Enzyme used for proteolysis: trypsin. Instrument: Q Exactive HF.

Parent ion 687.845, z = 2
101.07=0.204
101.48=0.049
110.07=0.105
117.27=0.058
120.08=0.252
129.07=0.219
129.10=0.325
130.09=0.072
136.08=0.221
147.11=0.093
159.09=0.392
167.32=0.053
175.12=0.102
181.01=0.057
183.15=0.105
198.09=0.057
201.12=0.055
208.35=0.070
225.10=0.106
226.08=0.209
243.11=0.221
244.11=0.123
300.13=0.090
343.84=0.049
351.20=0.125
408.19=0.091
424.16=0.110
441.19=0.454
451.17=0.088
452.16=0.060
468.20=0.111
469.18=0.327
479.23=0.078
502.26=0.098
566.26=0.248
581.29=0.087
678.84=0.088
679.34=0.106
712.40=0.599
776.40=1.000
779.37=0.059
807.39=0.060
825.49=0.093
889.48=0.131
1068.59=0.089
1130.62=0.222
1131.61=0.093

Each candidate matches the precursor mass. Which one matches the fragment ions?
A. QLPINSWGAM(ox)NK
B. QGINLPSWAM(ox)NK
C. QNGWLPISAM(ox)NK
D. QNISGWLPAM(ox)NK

Option C, QNGWLPISAM(ox)NK. Count the b and y ions that match: 3 for A, 3 for B, 9 for C and 4 for D.

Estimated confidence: 99%
Explained peaks: y7 (776.40), y7-CH4SO (712.40), imm W (159.09), b4-NH3 (469.18), y1-H2O (129.10), y5 (566.26), b2 (243.11), b2-NH3 (226.08), a1 (101.07), y8 (889.48), int(GW) (244.11), b4-H2O (468.20), y6 (679.34), b2-H2O (225.10), y5-CH4SO (502.26), y1 (147.11), y3 (408.19), b3 (300.13), y10-CH4SO (1068.59), p-H2O^2 (678.84), b5-H2O (581.29), y4 (479.23), y1-NH3 (130.09), int(IS) (201.12)